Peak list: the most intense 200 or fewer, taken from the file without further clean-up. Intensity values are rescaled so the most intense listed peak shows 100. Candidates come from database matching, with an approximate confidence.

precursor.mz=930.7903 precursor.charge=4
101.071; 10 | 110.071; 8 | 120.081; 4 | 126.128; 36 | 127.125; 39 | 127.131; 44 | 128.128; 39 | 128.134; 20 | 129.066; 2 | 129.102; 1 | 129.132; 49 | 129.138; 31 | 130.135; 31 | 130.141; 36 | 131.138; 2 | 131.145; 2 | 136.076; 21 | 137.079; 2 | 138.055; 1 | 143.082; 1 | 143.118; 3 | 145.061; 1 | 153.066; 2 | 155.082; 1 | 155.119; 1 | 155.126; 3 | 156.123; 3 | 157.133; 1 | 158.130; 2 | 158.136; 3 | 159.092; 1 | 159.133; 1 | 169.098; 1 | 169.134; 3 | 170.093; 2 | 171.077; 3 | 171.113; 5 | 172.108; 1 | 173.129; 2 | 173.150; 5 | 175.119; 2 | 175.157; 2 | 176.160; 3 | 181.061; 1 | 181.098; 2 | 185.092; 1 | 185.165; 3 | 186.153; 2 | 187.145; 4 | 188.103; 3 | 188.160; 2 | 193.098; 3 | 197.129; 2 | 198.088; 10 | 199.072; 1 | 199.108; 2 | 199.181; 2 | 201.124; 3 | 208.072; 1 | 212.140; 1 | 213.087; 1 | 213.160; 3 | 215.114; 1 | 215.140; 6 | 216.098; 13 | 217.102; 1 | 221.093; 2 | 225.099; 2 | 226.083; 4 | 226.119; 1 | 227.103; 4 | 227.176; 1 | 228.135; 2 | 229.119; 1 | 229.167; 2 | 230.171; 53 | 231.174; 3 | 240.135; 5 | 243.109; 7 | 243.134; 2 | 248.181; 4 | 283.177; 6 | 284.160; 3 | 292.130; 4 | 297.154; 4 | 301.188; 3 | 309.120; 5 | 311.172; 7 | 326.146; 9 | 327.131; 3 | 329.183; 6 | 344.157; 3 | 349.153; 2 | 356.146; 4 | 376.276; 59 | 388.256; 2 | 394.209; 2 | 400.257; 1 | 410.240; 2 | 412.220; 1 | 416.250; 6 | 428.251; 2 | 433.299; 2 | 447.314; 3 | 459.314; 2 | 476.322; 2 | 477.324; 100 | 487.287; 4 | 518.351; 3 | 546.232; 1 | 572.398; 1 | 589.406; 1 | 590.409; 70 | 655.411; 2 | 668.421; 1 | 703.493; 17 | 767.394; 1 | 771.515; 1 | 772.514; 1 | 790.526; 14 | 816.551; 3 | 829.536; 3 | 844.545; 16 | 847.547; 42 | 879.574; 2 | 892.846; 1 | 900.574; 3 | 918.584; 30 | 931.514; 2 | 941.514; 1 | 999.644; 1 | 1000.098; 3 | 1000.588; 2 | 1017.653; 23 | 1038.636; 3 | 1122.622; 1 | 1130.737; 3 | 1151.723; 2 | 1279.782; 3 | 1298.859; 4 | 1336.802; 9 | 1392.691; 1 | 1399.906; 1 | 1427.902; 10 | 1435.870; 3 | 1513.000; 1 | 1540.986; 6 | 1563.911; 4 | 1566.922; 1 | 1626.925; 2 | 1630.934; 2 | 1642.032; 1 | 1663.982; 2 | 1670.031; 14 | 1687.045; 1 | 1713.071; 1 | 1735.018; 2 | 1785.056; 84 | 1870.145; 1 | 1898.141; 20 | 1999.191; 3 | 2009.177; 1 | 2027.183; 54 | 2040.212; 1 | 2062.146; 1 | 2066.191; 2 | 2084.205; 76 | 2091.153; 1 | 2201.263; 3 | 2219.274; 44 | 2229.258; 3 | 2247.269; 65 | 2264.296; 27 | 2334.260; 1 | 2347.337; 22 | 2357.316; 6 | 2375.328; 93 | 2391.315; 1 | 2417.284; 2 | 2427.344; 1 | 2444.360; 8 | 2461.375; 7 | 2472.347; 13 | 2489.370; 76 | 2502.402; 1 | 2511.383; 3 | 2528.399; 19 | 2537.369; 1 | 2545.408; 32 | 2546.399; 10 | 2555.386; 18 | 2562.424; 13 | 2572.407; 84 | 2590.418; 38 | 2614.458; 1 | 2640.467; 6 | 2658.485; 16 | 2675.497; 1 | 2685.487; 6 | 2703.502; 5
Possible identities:
1) [TMT6plex]-WAK[TMT6plex]PK[TMT6plex]ELEDLEGYQNTIVAGSLITK[TMT6plex], high, 99%
PTMs: a TMT 6/10/11-plex tag on the N-terminus, a TMT 6/10/11-plex tag on K3, a TMT 6/10/11-plex tag on K5 and a TMT 6/10/11-plex tag on K25
Chemical formula: C159[13C]16H283N35[15N]4O48
Theoretical neutral mass: 3719.1321 Da
Precursor mass error: +0.0 ppm
Share of listed intensity explained: 83%
Taxon: Homo sapiens
Residues the ladder does not order: P4-K5
Identified fragments: 477.324 y2+, 2375.328 b14+, 1785.056 b9+, 2572.407 b16-H2O+, 2084.205 b12+, 2489.370 b15+, 590.409 y3+, 2247.269 b13+, 376.276 y1+, 2027.183 b11+, 230.171 whole tag, 129.132 tag reporter, 127.131 tag reporter, 2219.274 a13+, 847.547 y6+, 127.125 tag reporter, 128.128 tag reporter, 2590.418 b16+, 130.141 tag reporter, 126.128 tag reporter, 130.135 tag reporter, 129.138 tag reporter, 918.584 y7+, 1017.653 y8+, 2347.337 a14+, 136.076 imm Y, 128.134 tag reporter, 1898.141 b10+, 703.493 y4+, 844.545 b3+, 790.526 y5+, 1670.031 b8+, 2472.347 b15-NH3+, 2562.424 a16+, 216.098 int. NT, 1427.902 b6+, 198.088 int. NT-H2O, 101.071 imm Q, 326.146 int. QNT-H2O, 311.172 int. NTI-H2O, 243.109 int. QN, 2461.375 a15+, 215.140 int. TI, 329.183 int. NTI, 416.250 b1+, 2685.487 b17-H2O+, 1540.986 b7+, 2357.316 b14-H2O+, 171.113 int. VA, 2703.502 b17+, 292.130 int. YQ, 187.145 int. TI-CO, 487.287 b2+, 1298.859 b5+, 193.098 int. GY-CO, 213.160 int. IV, 185.165 int. IV-CO, 231.174 whole tag isotope, 188.103 int. NT-CO, 900.574 y7-H2O+, 1999.191 a11+, 344.157 int. QNT, 201.124 int. SL, 1130.737 y9+, 143.118 int. VA-CO, 2229.258 b13-H2O+, 829.536 y6-H2O+, 816.551 a3+, 428.251 int. NTIV, 2066.191 b12-H2O+, 173.129 int. SL-CO, 221.093 int. GY, 349.153 int. GYQ, 197.129 int. TI-H2O, 228.135 int. VAG, 129.066 int. AG, 199.181 int. LI-CO, 459.314 y2-H2O+, 131.138 tag reporter, 137.079 imm Y isotope, 388.256 a1+, 131.145 tag reporter, 243.134 int. EL, 572.398 y3-H2O+, 1399.906 a6+, 227.176 int. LI, 999.644 y8-H2O+, 1642.032 a8+, 2009.177 b11-H2O+, 1513.000 a7+, 159.092 imm W, 145.061 int. GS, 941.514 int. PK[TMT6plex]ELED, 229.119 int. DL, 1870.145 a10+, 215.114 int. QN-CO, 217.102 int. NT isotope, 2675.497 a17+

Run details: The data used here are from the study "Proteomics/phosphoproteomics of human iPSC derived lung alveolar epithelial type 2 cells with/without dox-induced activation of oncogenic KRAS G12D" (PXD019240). Taxonomy: Homo sapiens. Human iPSC-derived alveolar epithelial type 2 cells (iAEC2s) engineered with a doxycycline-inducible oncogenic KRAS G12D cassette were used to model the earliest events of lung adenocarcinoma initiation. Dox-exposed and vehicle-exposed cells were compared by TMT-labelled deep proteomics and phosphoproteomics; all eight samples were pooled in one TMT set, so every run holds both conditions. Recorded for this sample: strain: iPSC line with NKX2-1 GFP and SFTPC tdTomato reporters; material: iPSC-derived alveolar epithelial type 2 cells; genotype: doxycycline-inducible KRAS G12D in AAVS1; extract: whole proteome; tmt mix: doxycycline vs vehicle. Enzyme used for proteolysis: trypsin. Data were collected on Q Exactive HF-X. Note that fragments of known charge are reported as if singly charged.